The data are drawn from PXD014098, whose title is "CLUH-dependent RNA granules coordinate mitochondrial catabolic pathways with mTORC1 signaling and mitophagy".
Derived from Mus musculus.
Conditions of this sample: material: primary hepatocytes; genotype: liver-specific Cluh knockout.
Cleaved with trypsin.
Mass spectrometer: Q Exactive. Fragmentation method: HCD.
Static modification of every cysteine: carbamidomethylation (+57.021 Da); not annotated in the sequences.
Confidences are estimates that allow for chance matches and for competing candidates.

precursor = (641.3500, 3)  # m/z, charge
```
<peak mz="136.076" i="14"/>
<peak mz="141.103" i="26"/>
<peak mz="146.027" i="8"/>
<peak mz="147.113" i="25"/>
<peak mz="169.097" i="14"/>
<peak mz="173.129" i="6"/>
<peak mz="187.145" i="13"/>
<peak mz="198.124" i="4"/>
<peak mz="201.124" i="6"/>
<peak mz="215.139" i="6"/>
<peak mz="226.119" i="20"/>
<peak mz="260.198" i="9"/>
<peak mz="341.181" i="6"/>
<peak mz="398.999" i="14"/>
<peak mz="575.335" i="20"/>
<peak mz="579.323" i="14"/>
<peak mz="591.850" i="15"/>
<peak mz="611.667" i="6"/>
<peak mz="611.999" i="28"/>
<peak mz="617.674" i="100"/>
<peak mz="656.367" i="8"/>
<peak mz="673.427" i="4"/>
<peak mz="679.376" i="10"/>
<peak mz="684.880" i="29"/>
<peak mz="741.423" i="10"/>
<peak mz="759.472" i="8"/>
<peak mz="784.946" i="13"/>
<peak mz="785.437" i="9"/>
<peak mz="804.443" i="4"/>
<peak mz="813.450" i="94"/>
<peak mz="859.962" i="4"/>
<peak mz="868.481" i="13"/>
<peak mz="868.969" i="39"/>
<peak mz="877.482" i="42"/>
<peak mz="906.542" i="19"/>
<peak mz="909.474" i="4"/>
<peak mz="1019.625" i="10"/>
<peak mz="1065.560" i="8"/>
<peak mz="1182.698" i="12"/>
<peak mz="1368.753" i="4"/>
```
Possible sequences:
* APQGSLGEYLFERLTLK (99%)
Theoretical neutral mass: 1921.0309 Da
Backbone bonds with an ion: 13 of 16
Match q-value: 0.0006
Order not shown by the fragments: E12-T15
What each peak is:
617.674	y(16)^3
813.450	y(14)^2
877.482	y(15)^2
868.969	y(15)-17^2
684.880	y(11)^2
141.103	a(2)
147.113	y(1)
226.119	int PQ
906.542	y(7)
591.850	y(9)^2
169.097	b(2)
136.076	immonium Y
784.946	y(13)^2
868.481	y(15)-18^2
187.145	int LT-28
1182.698	y(9)
1019.625	y(8)
741.423	y(12)^2
260.198	y(2)
656.367	y(10)^2
759.472	y(6)
201.124	int SL
173.129	int SL-28
215.139	int LT
198.124	int PQ-28
804.443	y(14)-18^2
1368.753	y(11)